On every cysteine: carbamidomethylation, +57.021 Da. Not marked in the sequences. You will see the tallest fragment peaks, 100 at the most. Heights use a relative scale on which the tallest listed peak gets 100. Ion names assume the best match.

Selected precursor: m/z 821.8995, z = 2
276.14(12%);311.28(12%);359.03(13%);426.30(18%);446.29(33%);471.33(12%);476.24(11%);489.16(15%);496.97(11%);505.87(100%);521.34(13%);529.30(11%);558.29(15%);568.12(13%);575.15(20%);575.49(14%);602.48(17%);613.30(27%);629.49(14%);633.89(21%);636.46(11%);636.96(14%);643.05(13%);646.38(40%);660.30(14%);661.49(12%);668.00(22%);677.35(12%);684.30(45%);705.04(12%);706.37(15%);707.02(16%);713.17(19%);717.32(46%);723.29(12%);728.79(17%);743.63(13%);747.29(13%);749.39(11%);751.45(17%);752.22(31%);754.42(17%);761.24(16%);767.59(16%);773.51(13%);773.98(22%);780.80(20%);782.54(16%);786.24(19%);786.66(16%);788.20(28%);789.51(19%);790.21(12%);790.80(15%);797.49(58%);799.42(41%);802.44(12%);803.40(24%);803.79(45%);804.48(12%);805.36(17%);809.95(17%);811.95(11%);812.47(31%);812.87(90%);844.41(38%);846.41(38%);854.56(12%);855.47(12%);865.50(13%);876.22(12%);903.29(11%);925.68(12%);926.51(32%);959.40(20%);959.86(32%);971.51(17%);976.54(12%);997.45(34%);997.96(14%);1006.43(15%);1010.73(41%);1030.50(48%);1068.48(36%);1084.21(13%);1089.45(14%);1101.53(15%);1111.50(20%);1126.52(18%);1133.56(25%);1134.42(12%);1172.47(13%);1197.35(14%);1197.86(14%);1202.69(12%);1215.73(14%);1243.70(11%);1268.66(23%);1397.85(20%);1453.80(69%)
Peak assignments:
mz,ion
446.29,y4
575.15,y5
646.38,y6
717.32,y7
846.41,y8
959.40,y9
1030.50,y10
1101.53,y11
1172.47,y12
1243.70,y13
471.33,b6
613.30,b8
684.30,b9
797.49,b10
926.51,b11
997.45,b12
1068.48,b13
1268.66,b15
558.29,y5-NH3
812.87,precursor-H2O++
Top candidate: AEAAGAAAALEAAEAEAR, 0.99
PTMs: none; Molecular formula: C67H111N21O27; Calculated monoisotopic mass: 1641.7958 Da; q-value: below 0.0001; Measured neutral mass: 1641.784 Da; Stretches of unproven order: A1-G5, E16-R18

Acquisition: Sampled organism(s): Prymnesium parvum. Conditions of this sample: strain: 12B1; material: lyophilized cell pellet; extract: tryptic peptides (urea/SDS lysate). Digestion of the proteins employed trypsin. Instrument = Orbitrap Fusion; fragmentation = CID. Fragment m/z values are accurate only to about 0.5.